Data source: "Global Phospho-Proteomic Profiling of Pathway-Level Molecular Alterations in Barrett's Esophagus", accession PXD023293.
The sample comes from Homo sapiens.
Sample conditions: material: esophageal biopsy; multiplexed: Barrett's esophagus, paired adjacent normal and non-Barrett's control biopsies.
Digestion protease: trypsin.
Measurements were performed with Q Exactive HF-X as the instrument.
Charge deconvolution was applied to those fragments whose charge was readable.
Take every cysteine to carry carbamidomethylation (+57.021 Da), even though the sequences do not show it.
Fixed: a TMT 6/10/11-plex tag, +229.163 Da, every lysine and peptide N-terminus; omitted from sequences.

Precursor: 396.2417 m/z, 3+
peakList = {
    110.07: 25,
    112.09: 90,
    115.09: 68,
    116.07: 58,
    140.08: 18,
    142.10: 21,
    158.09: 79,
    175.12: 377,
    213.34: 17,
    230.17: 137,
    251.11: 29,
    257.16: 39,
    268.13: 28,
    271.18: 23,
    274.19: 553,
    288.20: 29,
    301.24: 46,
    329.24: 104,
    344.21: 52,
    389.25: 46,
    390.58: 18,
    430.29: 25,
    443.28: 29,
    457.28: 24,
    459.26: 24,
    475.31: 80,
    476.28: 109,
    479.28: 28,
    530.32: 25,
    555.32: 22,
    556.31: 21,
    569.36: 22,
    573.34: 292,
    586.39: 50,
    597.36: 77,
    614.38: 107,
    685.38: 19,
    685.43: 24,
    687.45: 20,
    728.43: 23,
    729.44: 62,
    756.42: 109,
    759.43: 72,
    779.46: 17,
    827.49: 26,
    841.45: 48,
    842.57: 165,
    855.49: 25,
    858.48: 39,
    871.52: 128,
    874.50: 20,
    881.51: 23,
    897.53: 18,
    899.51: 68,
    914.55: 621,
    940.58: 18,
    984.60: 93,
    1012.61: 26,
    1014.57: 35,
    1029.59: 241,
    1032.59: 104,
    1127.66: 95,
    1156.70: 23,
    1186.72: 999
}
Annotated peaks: y(1) 175.12, y(2) 288.20, y(3) 389.25, y(4) 476.28, y(5) 573.34, y(6) 729.44, y(7) 858.48, b(1) 329.24, b(3) 614.38, b(6) 899.51, y(1)-NH3 158.09, y(2)-NH3 271.18, y(5)-H2O 555.32, y(5)-NH3 556.31, y(7)-NH3 841.45, b(3)-NH3 597.36, b(6)-H2O 881.51, a(1) 301.24, a(2) 430.29, a(3) 586.39, a(6) 871.52, parent 1186.72, immonium R-NH3 112.09, cleaved tag 230.17
Sequence: VERPSTLR
Assignment confidence: 99%
PTMs: only the fixed ones
Chemical formula: C48[13C]4H92N15[15N]O15
Precursor error: +0.0 ppm
Explained intensity: 50%
Source protein: Uncharacterized protein C1orf198 (C1orf198, Q9H425)
Taxon: Homo sapiens
Observed mass: 1185.703 Da
Residues whose order the peaks leave open: none